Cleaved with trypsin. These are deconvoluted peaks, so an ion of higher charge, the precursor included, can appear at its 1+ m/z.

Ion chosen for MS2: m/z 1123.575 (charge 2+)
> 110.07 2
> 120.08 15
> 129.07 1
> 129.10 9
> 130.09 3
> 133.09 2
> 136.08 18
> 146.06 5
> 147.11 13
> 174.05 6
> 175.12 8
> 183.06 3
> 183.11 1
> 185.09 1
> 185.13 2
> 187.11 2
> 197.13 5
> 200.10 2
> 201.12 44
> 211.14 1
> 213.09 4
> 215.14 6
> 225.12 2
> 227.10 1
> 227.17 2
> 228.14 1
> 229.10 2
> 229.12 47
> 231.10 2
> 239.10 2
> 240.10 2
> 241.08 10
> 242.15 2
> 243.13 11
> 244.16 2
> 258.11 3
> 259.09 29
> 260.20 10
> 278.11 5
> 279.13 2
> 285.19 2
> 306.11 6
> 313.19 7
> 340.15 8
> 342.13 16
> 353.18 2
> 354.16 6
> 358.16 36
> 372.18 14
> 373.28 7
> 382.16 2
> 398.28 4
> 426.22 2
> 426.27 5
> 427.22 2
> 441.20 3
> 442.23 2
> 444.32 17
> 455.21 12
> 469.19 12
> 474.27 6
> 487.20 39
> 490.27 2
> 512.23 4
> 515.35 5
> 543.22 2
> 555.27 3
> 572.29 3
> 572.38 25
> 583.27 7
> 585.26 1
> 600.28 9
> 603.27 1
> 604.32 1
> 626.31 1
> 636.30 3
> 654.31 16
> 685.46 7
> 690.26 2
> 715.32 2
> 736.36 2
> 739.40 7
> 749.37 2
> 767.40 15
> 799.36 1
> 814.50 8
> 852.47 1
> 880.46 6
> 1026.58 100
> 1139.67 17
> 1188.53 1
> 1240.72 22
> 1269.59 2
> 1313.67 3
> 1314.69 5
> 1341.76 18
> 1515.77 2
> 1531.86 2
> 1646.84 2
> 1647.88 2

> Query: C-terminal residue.
Lysine, symbol K.

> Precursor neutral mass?
Neutral mass: 2245.135 Da; formula: (m/z − 1.00728) × 2.

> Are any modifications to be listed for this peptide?
Yes. To be listed: oxidation to kynurenine on W7.

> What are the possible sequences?
DLEELDW[Trp->Kynurenin]TTLPDEIGAALLK
Assignment confidence: very likely, 90%
Other possibilities: none close

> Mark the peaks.
147.11: y_1 +K
260.20: y_2 +L
373.28: y_3 +L
444.32: y_4 +A
515.35: y_5 +A
572.38: y_6 +G
685.46: y_7 +I
814.50: y_8 +E
1026.58: y_10 +PD
1139.67: y_11 +L
1240.72: y_12 +T
1341.76: y_13 +T
229.12: b_2 +DL
358.16: b_3 +E
487.20: b_4 +E
600.28: b_5 +L
715.32: b_6 +D
129.10: y_1-H2O
130.09: y_1-NH3
340.15: b_3-H2O
469.19: b_4-H2O
201.12: a_2
572.29: a_5
129.07: int GA
185.09: int PD-CO
185.13: int AL
197.13: int TL-H2O
200.10: int GAA
211.14: int LP
213.09: int PD
215.14: int TL
225.12: int LE-H2O
227.17: int LL
231.10: int EE-CO
241.08: int EE-H2O
242.15: int IGA
243.13: int LE
259.09: int EE
278.11: int DW[Trp->Kynurenin]-CO
306.11: int DW[Trp->Kynurenin]
313.19: int IGAA
342.13: int PDE
372.18: int LEE
427.22: int TLPD
455.21: int LPDE
583.27: int PDEIGA